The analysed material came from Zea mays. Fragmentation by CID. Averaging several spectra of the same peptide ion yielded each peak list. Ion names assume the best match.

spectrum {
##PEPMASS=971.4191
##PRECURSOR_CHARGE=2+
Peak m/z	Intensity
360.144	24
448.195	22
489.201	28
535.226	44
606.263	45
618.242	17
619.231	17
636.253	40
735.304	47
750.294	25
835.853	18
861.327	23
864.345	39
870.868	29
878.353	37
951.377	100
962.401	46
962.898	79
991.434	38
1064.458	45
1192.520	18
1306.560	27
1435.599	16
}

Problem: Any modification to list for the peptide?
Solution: Negative.

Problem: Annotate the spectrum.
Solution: y9 at 951.377 | parent-NH3 2+ at 962.898 | y7 at 735.304 | parent-H2O 2+ at 962.401 | y6 at 606.263 | y10 at 1064.458 | y5 at 535.226 | b6 at 636.253 | y8 at 864.345 | b9 at 991.434 | b8 at 878.353 | y16 2+ at 870.868 | b5-H2O at 489.201 | y12 at 1306.560 | b7 at 750.294 | b4 at 360.144 | b8-NH3 at 861.327 | y4 at 448.195 | y11 at 1192.520 | b6-H2O at 618.242 | b6-NH3 at 619.231 | y13 at 1435.599

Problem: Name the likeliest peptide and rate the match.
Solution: NSASFENQLSEEASDADK
Confidence: 99%
Alternative assignments: -

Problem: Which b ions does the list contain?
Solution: b4, b6, b7, b8 and b9.